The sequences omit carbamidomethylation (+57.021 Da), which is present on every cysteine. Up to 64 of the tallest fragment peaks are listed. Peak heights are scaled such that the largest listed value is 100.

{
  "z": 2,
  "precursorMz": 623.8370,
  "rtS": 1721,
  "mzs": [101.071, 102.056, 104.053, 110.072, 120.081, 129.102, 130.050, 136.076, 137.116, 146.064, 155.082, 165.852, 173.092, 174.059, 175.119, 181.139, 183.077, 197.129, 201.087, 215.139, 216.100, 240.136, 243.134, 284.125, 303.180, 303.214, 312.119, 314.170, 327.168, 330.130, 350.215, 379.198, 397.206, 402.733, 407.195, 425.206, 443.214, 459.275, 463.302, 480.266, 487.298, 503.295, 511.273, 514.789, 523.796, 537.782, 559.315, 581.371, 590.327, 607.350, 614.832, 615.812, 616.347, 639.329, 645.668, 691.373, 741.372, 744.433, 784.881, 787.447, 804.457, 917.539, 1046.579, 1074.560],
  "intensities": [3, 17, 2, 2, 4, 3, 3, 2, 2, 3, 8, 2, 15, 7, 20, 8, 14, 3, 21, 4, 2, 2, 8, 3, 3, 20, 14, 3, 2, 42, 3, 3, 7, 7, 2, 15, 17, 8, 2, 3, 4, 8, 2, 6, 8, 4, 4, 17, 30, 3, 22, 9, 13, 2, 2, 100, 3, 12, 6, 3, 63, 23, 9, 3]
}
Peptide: EAELLTSAEKR, near certain
Modifications: none
Molecular formula: C52H91N15O20
Share of listed intensity explained: 75%
Stretches of unproven order: A8-E9
Peaks accounted for: [(102.056, "a1"), (173.092, "a2"), (175.119, "y1"), (183.077, "b2-18"), (197.129, "internal LT-18"), (201.087, "b2"), (215.139, "internal LT"), (243.134, "internal EL"), (303.214, "y2"), (312.119, "b3-18"), (314.170, "internal AEL"), (330.130, "b3"), (402.733, "y7(2+)"), (425.206, "b4-18"), (443.214, "b4"), (459.275, "y8(2+)"), (503.295, "y4"), (514.789, "y9-18(2+)"), (523.796, "y9(2+)"), (559.315, "y10(2+)"), (590.327, "y5"), (614.832, "precursor-18(2+)"), (639.329, "b6-18"), (691.373, "y6"), (804.457, "y7"), (917.539, "y8"), (1046.579, "y9")]

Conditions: Origin (species): Homo sapiens. The sample: extract: whole proteome; method: triplex SILAC (light/medium/heavy), basic reversed-phase fractionation, Q Exactive; silac mix: light DMSO, medium lenalidomide 1 uM, heavy lenalidomide 10 uM; fraction: 10. Protein cleavage by trypsin. For these spectra the fragmentation method was HCD.